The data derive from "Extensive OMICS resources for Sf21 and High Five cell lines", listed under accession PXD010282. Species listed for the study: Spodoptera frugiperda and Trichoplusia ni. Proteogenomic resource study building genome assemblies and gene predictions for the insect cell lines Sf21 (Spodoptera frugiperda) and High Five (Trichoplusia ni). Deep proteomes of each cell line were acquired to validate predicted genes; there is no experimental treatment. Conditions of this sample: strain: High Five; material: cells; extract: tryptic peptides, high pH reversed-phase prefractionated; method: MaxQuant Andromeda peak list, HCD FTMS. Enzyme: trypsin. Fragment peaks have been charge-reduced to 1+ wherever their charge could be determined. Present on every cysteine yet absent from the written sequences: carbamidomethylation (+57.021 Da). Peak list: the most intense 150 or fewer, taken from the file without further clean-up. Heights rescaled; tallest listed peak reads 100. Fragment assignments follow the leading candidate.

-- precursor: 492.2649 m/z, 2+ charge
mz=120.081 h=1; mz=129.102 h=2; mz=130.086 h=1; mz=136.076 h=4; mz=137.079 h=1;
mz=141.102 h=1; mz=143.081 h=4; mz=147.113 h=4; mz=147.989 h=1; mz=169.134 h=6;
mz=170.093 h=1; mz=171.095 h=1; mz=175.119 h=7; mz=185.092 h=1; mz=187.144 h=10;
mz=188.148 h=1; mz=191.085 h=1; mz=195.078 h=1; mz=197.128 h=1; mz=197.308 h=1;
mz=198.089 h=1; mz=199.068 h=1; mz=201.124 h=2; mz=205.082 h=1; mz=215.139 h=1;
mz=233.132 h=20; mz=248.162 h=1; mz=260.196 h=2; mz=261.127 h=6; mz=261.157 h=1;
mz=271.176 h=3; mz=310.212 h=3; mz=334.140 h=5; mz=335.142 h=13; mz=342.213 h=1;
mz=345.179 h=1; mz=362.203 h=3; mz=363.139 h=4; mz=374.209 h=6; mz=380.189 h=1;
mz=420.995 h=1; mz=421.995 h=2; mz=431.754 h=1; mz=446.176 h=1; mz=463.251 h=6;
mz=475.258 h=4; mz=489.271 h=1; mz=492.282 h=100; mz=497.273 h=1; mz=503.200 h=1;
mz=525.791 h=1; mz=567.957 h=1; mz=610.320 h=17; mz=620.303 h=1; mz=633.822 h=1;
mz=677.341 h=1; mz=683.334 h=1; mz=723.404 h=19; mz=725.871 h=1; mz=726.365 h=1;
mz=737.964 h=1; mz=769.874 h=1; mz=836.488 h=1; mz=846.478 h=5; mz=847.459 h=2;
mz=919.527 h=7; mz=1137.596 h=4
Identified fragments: 147.113 y1 +K, 248.162 y2 +T, 362.203 y3 +N, 463.251 y4 +T, 610.320 y5 +F, 723.404 y6 +I, 836.488 y7 +L, 261.127 b2 +M(ox)L, 374.209 b3 +I, 129.102 y1-H2O, 130.086 y1-NH3, 345.179 y3-NH3, 197.128 b2-CH4SO, 310.212 b3-CH4SO, 233.132 a2, 261.157 int IF, 120.081 imm(F)
Candidate peptides:
1) M(ox)LIFTNTK: 99%
Elemental formula: C44H74N10O13S
Calculated monoisotopic mass: 982.5158 Da
Cleavages seen: 7 of 7
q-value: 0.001
Organism: Trichoplusia ni
Stretches of unproven order: none